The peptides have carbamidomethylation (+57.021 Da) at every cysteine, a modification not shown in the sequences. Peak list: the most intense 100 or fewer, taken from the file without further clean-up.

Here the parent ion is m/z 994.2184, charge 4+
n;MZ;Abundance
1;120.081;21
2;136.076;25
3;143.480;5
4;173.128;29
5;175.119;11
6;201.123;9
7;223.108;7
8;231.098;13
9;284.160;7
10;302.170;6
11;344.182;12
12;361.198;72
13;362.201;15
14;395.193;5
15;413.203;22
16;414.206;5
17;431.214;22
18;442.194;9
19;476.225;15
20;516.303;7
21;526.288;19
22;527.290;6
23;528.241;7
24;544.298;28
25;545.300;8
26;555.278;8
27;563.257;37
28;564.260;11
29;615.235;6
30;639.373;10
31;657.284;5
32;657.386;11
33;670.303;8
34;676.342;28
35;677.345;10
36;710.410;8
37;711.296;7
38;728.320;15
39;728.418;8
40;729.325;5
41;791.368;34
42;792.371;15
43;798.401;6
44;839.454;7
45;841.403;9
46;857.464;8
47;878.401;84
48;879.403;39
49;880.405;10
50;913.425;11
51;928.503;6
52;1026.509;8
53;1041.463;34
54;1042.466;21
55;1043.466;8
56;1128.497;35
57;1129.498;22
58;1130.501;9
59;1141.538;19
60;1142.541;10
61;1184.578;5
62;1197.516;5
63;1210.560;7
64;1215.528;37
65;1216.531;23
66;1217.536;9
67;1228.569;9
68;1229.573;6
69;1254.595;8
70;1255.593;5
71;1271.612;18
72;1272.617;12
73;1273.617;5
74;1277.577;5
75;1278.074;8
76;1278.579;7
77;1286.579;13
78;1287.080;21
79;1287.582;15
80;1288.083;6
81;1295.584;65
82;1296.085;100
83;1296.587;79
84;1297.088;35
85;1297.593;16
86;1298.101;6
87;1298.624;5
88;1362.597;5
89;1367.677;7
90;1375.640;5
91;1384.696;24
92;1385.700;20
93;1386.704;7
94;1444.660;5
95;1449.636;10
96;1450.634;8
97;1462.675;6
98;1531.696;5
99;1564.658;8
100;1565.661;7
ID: SITEIIAEADNNIPSEQIDKDIDSFSSYSDISDWR - very high
Modified residues: none | Elemental formula: C171H261N43O66 | Theoretical neutral mass: 3972.8389 Da | Error: +1.4 ppm | Cleavages seen: 23 of 34 | Protein match: Condensin complex subunit 1 (dpy-28, Q9U2M1) | Residues: 47-81 | Organism: Caenorhabditis elegans
Fragment matches: 1296.085 (y22^2+i) | 878.401 (y7) | 1296.587 (y22^2+2i) | 361.198 (y2) | 1295.584 (y22^2) | 879.403 (y7+i) | 1215.528 (y10) | 563.257 (y4) | 1297.088 (y22^2+3i) | 1128.497 (y9) | 1041.463 (y8) | 791.368 (y6) | 173.128 (a2) | 544.298 (b5) | 676.342 (y5) | 136.076 (imm. Y) | 1384.696 (b13) | 1216.531 (y10+i) | 431.214 (b4) | 1129.498 (y9+i) | 413.203 (b4-H2O) | 120.081 (imm. F) | 1287.080 (y22-H2O^2+i) | 1042.466 (y8+i) | 1385.700 (b13+i) | 526.288 (b5-H2O) | 1271.612 (b12) | 792.371 (y6+i) | 362.201 (y2+i) | 1287.582 (y22-H2O^2+2i) | 476.225 (y3) | 1286.579 (y22-H2O^2) | 231.098 (internal-TE) | 344.182 (internal-ITE) | 1272.617 (b12+i) | 657.386 (b6) | 175.119 (y1) | 564.260 (y4+i) | 880.405 (y7+2i) | 677.345 (y5+i) | 639.373 (b6-H2O) | 1449.636 (y12) | 201.123 (b2) | 442.194 (internal-PSEQ) | 1130.501 (y9+2i) | 1217.536 (y10+2i) | 1450.634 (y12+i) | 1254.595 (b12-NH3) | 670.303 (internal-PSEQID) | 728.418 (b7) | 1564.658 (y13) | 545.300 (b5+i) | 857.464 (b8) | 555.278 (internal-PSEQI) | 1043.466 (y8+2i) | 710.410 (b7-H2O) | 1565.661 (y13+i) | 516.303 (a5) | 1367.677 (b13-NH3) | 1386.704 (b13+2i) | 284.160 (b3-H2O) | 839.454 (b8-H2O) | 1288.083 (y22-H2O^2+3i) | 302.170 (b3) | 928.503 (b9) | 527.290 (b5-H2O+i) | 1362.597 (y11) | 1273.617 (b12+2i) | 1255.593 (b12-NH3+i) | 1197.516 (y10-H2O) | 414.206 (b4-H2O+i)

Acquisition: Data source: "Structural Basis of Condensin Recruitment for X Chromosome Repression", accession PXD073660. Origin (species): Caenorhabditis elegans. Experimental condition: treatment: BS3 cross-linking; dose: 0.5 mM BS3; extract: in-gel trypsin digest of cross-linked bands. The proteins underwent trypsin digestion. Acquisition was done on Orbitrap Ascend.